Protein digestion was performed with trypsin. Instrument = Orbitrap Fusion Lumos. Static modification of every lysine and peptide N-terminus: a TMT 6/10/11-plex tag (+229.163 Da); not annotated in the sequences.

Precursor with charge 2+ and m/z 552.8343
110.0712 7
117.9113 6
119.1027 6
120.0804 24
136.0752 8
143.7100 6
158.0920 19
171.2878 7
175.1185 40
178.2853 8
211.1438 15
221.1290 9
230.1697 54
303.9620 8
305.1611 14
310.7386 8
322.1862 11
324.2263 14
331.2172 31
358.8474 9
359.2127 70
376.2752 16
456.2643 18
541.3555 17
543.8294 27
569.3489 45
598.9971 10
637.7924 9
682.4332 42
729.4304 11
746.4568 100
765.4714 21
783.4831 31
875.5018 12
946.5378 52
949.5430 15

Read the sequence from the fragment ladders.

A neutral mass of 1103.654 Da follows from the precursor at m/z 552.8343 with charge 2+.

Reading the y ions from the C-terminus, with water plus a proton (19.018) as the start:
y1 175.1185: +156.1007 = R
y2 322.1862: +147.0677 = F
y? 746.4568: +424.2706 = residues not identified by this step
How far from the last y ion to MH+? 358.20 = E with the terminal +229.16

b-ion series, N-terminus onward, starting at 1.007 (a proton):
b1 359.2127: +358.2054 = E with the terminal +229.16
b2 456.2643: +97.0516 = P
b3 569.3489: +113.0846 = L/I
b4 682.4332: +113.0843 = L/I
b5 783.4831: +101.0499 = T
From the last b ion up to MH+ less water: 303.17 = a gap that could be F + R

Answer: the peptide is EPLLTFR, with calculated mass 1103.654 Da. The steps do not tell L from I, so the letters chosen there are not shown by the ladders.

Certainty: confident, 99%
Fragment ions:
* 120.0804 = imm(F)
* 158.0920 = y1-NH3
* 175.1185 = y1
* 211.1438 = int(PL)
* 230.1697 = whole tag
* 305.1611 = y2-NH3
* 322.1862 = y2
* 324.2263 = int(PLL)
* 331.2172 = a1
* 359.2127 = b1
* 456.2643 = b2
* 541.3555 = a3
* 543.8294 = p-H2O^2
* 569.3489 = b3
* 682.4332 = b4
* 729.4304 = y6-NH3
* 746.4568 = y6
* 765.4714 = b5-H2O
* 783.4831 = b5